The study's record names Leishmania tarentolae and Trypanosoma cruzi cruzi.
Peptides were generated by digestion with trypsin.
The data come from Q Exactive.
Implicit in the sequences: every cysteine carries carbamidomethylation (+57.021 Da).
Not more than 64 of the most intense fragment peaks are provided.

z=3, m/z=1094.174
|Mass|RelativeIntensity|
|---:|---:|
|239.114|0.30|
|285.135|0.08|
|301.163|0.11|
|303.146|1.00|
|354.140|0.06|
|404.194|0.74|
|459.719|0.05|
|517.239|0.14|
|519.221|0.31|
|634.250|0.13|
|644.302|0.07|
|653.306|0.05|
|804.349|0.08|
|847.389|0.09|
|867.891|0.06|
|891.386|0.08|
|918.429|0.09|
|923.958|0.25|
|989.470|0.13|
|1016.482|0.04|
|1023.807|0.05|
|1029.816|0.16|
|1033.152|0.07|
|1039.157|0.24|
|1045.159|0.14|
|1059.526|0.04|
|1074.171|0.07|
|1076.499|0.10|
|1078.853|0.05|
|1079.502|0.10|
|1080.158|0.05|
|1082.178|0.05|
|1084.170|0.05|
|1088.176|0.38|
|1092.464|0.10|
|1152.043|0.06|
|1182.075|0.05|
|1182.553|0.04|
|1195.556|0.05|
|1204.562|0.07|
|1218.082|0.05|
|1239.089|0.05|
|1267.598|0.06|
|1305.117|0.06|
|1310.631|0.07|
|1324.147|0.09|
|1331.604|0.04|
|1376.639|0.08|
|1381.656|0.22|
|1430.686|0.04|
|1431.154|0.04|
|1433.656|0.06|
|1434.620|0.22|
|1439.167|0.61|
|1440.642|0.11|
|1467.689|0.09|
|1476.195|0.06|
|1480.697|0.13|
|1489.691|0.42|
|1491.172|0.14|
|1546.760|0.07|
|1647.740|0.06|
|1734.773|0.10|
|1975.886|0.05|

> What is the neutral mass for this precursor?
M = (m/z − 1.00728) × 3 = 3279.500 Da.

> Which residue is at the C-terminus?
F (phenylalanine).

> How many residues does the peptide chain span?
It has 35 residues.

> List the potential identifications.
SGRSESATAAASQTAGISGRPSSAGGSSGLDDTHF (0.99)

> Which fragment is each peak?
239.114 internal TH, 285.135 y2-H2O, 301.163 b3, 303.146 y2, 354.140 internal DTH, 404.194 y3, 459.719 b10^2, 517.239 b5, 519.221 y4, 634.250 y5, 644.302 b14-H2O^2, 653.306 b14^2, 804.349 y7, 847.389 b9, 867.891 y18^2, 891.386 y8, 918.429 b10, 923.958 b20^2, 989.470 b11, 1059.526 b23^2, 1076.499 b12, 1088.176 parent-H2O^3, 1092.464 y11, 1152.043 b26^2, 1204.562 b13, 1239.089 b28^2, 1267.598 b29^2, 1324.147 b30^2, 1376.639 b15, 1381.656 b31^2, 1433.656 b16, 1434.620 y15, 1439.167 b32^2, 1480.697 b33-H2O^2, 1489.691 b33^2, 1546.760 b17, 1647.740 y17, 1734.773 y18

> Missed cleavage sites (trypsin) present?
The number of missed sites is 1: after R3.